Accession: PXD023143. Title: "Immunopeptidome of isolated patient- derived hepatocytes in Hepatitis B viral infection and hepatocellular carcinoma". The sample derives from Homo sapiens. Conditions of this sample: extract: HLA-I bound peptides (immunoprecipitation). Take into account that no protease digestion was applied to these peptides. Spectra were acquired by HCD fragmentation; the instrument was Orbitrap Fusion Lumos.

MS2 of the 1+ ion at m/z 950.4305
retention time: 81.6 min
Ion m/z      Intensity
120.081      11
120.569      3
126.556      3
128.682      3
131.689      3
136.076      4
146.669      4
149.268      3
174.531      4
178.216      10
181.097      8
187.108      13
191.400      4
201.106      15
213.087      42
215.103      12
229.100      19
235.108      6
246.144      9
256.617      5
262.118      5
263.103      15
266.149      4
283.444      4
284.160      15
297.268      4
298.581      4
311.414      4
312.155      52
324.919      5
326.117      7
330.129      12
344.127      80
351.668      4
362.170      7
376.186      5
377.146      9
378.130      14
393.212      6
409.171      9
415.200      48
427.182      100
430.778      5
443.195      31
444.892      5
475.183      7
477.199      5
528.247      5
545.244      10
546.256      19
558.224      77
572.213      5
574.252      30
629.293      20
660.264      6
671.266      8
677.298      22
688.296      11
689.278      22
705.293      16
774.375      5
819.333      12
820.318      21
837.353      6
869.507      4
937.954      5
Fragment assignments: F immonium 120.081; a2 201.106; b2 229.100; y2 246.144; internal PDV 312.155; internal DVD 330.129; b3 344.127; internal VDF 362.170; internal DFN 377.146; y3 393.212; a4 415.200; internal PDVD 427.182; b4 443.195; internal DVDF 477.199; b5 558.224; internal PDVDF 574.252; a6 677.298; internal PDVDFN 688.296; b6 705.293; b7 819.333
Ranking:
* MPDVDFNL | confident
Modified residues: none | Molecular formula: C42H63N9O14S | Monoisotopic mass: 949.4215 Da | Explained intensity: 60% | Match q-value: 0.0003 | Taxon: Homo sapiens